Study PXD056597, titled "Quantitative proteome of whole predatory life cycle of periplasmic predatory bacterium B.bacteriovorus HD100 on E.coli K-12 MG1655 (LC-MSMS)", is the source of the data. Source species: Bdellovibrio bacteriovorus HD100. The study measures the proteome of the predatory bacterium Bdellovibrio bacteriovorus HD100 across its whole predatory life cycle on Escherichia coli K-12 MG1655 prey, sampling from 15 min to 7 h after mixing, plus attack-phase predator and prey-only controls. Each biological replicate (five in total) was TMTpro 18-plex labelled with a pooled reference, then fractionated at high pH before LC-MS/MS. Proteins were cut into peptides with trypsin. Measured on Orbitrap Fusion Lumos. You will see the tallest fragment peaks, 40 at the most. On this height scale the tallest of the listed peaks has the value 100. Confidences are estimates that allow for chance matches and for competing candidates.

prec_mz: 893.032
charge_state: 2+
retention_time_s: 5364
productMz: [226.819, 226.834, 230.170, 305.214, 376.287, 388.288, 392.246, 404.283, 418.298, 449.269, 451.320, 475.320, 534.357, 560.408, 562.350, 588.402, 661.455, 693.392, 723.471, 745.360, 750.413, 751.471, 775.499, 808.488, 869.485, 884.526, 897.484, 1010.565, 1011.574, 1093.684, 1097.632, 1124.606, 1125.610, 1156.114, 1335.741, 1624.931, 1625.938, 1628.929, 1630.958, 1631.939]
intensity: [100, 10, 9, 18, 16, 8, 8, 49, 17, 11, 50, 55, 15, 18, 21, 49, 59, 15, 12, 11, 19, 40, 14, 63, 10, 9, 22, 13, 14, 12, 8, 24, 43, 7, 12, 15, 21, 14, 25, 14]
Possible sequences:
#1 [TMTpro]-SGLMGFLNPLK[TMTpro] (near certain, 99%)
Molecular formula: C70[13C]14H139N15[15N]4O20S; Bonds covered: 9 of 10; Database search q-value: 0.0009; Protein: Uncharacterized RNA methyltransferase Bd2056 (Bd2056, Q6MLF5); Protein positions: 317-327; Species: Bdellovibrio bacteriovorus; Order taken from the database: P9-L10
Identified fragments:
305.214: cleaved tag
392.246: b(1)
449.269: b(2)
451.320: y(1)
534.357: a(3)
562.350: b(3)
661.455: y(3)
693.392: b(4)
750.413: b(5)
775.499: y(4)
869.485: a(6)
884.526: parent-NH3²⁺
897.484: b(6)
1010.565: b(7)
1011.574: b(7) 13C
1124.606: b(8)